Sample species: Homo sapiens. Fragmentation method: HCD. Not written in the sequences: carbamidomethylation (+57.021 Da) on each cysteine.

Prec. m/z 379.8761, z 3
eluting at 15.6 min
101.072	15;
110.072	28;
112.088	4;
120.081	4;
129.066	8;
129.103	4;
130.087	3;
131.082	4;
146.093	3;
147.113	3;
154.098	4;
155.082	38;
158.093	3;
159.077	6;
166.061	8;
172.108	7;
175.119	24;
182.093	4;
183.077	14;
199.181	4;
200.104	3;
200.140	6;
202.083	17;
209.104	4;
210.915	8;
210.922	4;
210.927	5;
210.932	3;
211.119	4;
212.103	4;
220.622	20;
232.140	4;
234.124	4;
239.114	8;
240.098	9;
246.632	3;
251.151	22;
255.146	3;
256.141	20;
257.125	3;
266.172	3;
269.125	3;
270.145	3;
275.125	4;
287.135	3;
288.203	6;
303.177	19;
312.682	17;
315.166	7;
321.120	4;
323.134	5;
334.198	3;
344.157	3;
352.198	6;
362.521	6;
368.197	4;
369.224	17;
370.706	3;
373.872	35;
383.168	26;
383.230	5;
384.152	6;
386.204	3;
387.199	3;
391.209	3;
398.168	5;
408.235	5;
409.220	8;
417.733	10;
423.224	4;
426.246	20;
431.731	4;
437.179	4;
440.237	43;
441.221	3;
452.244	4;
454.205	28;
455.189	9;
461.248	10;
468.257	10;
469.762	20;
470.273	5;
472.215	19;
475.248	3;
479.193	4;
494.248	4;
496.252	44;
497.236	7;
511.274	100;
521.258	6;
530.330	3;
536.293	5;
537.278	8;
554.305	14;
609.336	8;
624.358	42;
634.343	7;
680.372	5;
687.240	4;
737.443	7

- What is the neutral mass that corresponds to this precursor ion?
  With 1.00728 as the proton mass, (m/z − 1.00728) × 3 = 1136.606 Da.

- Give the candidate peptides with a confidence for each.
  QASNLLAHQR (0.99)

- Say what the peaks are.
  511.274: y4+, 496.252: b5-H2O+, 440.237: y3+, 624.358: y5+, 373.872: precursor-H2O+++, 110.072: imm(H), 383.168: b4-H2O+, 175.119: y1+, 426.246: y7++, 469.762: y8++, 220.622: y3++, 256.141: y4++, 303.177: y2+, 202.083: int. SN, 369.224: y6++, 312.682: y5++, 101.072: a1+, 183.077: b2-NH3+, 461.248: y8-NH3++, 417.733: y7-NH3++, 609.336: b6-H2O+, 409.220: b8-H2O++, 315.166: int. SNL, 737.443: y6+, 172.108: a2+, 497.236: b5-NH3+, 384.152: b4-NH3+, 159.077: int. AS, 680.372: b7-H2O+, 494.248: y4-NH3+, 182.093: b2-H2O+, 209.104: int. AH, 131.082: int. AS-CO, 112.088: imm(R-NH3), 269.125: b3-H2O+, 200.104: b2+, 287.135: b3+, 158.093: y1-NH3+, 386.204: int. ASNL

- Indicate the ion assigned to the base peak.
  m/z 511.274 is identified as y4+, representing the last 4 residues (AHQR), charge 1+.